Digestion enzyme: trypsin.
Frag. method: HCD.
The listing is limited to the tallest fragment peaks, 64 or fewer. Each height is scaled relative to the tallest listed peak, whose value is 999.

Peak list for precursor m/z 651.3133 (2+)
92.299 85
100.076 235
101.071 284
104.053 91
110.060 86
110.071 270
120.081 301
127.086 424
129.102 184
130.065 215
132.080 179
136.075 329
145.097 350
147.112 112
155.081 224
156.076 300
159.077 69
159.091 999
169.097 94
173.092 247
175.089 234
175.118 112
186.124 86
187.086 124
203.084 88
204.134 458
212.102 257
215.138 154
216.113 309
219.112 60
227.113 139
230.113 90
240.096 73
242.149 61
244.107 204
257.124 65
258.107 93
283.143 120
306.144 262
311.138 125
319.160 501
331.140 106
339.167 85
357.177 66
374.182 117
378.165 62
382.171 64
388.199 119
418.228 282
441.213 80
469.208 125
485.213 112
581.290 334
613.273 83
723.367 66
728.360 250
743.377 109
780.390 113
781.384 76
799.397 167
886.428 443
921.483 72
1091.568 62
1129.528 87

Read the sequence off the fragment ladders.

The 2+ precursor ion, m/z 651.3133, has neutral mass 1300.612 Da.

y ions in order from the C-terminus, measured from water plus a proton (19.018):
y1 147.112: +128.094 = K
y2 204.134: +57.022 = G
y3 319.160: +115.026 = D
y4 418.228: +99.068 = V
y5 581.290: +163.062 = Y
y6 728.360: +147.070 = F
y7 799.397: +71.037 = A
y8 886.428: +87.031 = S
y10 1129.528: +243.100 = a gap (could be D + Q, or E + N, or G + W, in either order)
What is left from the last y ion to MH+: 172.09 = a gap (could be A + T, in either order)

b-ion series, N-terminus onward, starting at 1.007 (a proton):
b2 173.092: +172.085 = a gap (could be A + T, in either order)
b3 230.113: +57.021 = G

The complement of y 886.428 lies 186.09 from b 230.113: W

What the steps support is [172.085]GWSAFYVDGK; they leave the rest open.

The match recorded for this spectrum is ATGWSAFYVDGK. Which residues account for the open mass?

172.085 Da is AT, whose residues add up to 172.085.
Its calculated mass is 1300.609 Da, and the precursor gives 1300.612.

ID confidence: secure
Fragment ions:
120.081 immonium F
129.102 y1-H2O
136.075 immonium Y
145.097 a2
147.112 y1
155.081 b2-H2O
159.077 TG internal
159.091 immonium W
173.092 b2
186.124 y2-H2O
204.134 y2
212.102 b3-H2O
216.113 GW-CO internal
219.112 AF internal
230.113 b3
244.107 GW internal
283.143 FY-CO internal
306.144 SAF internal
311.138 FY internal
319.160 y3
331.140 GWS internal
378.165 YVD internal
418.228 y4
469.208 SAFY internal
485.213 b5-H2O
581.290 y5
728.360 y6
781.384 y7-H2O
799.397 y7
886.428 y8
1129.528 y10